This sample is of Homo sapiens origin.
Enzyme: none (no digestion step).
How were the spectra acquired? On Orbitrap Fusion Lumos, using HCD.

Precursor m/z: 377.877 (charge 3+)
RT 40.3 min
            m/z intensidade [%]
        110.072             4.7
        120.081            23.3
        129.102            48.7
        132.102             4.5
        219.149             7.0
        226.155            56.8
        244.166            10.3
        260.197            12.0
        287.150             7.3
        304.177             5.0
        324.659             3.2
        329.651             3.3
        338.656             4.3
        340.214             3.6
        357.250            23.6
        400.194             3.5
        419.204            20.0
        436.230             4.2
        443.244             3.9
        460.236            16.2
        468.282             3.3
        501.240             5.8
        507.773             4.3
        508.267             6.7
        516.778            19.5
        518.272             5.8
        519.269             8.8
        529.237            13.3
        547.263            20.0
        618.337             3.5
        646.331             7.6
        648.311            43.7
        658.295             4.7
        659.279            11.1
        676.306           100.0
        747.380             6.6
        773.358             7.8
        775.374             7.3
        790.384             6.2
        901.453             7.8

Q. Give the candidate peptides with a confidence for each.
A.
1) VFRDQEPKI: 99%

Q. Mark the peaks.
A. 357.250 [y3], 120.081 [Imm-F], 419.204 [int. FRD], 547.263 [int. FRDQ], 516.778 [y8²⁺], 529.237 [int. RDQE], 260.197 [y2], 646.331 [b5], 775.374 [b6], 219.149 [a2], 508.267 [y8-NH3²⁺], 747.380 [a6], 518.272 [b4], 132.102 [y1], 507.773 [y8-H2O²⁺], 443.244 [y7²⁺], 618.337 [a5], 400.194 [int. RDQ], 468.282 [y4-H2O]

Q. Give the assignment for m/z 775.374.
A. Ion b6 is the peak at m/z 775.374: the first 6 residues (VFRDQE), charge 1+.

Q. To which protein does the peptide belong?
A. Ligand-dependent nuclear receptor-interacting factor 1 (LRIF1, Q5T3J3), residues 525 to 533.

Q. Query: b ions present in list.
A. b4, b5 and b6.